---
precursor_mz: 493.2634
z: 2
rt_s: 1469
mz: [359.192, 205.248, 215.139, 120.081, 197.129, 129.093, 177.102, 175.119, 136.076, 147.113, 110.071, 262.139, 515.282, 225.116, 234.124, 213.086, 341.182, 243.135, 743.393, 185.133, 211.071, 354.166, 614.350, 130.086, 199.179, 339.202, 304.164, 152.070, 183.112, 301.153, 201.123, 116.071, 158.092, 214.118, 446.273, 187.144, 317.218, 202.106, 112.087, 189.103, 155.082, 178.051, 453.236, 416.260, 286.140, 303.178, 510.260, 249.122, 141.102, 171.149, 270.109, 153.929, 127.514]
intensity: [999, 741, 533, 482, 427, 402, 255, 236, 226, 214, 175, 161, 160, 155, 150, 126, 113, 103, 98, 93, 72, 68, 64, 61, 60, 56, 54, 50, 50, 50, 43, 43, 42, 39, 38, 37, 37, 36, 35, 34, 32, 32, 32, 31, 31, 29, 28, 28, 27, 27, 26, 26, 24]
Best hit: EIEVGVPDK - confident
Monoisotopic mass: 984.5128 Da
Precursor error: -0.5 ppm
Bond coverage: 6 of 8
Species: Pyrococcus furiosus
Precursor neutral mass: 984.512 Da
Order not shown by the fragments: E1-I2, G5-V6
Fragment ions: y1 147.113, y2 262.139, y3 359.192, y5 515.282, y6 614.350, y7 743.393, b2 243.135, y1-NH3 130.086, y3-H2O 341.182, b3-H2O 354.166, b4-H2O 453.236, b5-H2O 510.260, a2 215.139, int(EVG) 286.140

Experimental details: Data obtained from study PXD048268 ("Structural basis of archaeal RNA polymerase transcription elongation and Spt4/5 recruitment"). The specimen is from Pyrococcus furiosus. Conditions of this sample: material: His-tag affinity eluate from cell lysate; genotype: His-tagged rpoD (RNA polymerase subunit D); treatment: pulldown bait: His-tagged RNA polymerase; time: 12 hours growth; medium: half-strength SME with yeast extract, peptone, pyruvate; setting: 95 °C, anaerobic. Peptides were produced with trypsin as the protease. The experiment used Q Exactive HF as its mass spectrometer.